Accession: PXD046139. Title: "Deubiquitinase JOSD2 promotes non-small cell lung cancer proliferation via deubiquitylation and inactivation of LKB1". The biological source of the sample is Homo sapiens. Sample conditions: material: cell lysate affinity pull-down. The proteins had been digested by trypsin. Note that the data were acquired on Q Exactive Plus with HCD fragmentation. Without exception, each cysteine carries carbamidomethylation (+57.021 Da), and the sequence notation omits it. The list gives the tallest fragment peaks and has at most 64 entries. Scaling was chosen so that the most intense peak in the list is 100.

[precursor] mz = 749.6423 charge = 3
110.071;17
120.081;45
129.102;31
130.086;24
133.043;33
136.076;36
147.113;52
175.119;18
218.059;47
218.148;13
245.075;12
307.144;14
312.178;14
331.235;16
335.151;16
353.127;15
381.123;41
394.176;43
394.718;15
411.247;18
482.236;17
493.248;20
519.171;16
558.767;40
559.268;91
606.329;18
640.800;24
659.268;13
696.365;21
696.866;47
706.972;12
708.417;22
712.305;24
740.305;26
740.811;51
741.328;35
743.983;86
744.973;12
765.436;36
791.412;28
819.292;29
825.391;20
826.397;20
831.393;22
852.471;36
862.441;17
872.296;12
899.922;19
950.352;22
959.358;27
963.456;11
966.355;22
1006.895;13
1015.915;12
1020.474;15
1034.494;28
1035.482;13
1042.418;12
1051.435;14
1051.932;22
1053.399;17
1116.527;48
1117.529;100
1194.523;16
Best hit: EREDECFSCGDAGQLVSCK
How sure: confident
Mods: only the fixed ones
Calculated monoisotopic mass: 2245.9038 Da
Mass error: +0.6 ppm
Intensity explained: 26%
Backbone bonds with an ion: 12 of 18
Neutral mass: 2245.905 Da
Matched peaks: 147.113 y1 | 120.081 imm F | 394.176 y3 | 133.043 imm C(cam) | 129.102 y1-18 | 819.292 b6 | 791.412 y7 | 1034.494 y10 | 130.086 y1-17 | 966.355 b7 | 493.248 y4 | 606.329 y5 | 1053.399 b8 | 862.441 y8 | 1194.523 y11 | 307.144 y2 | 659.268 b5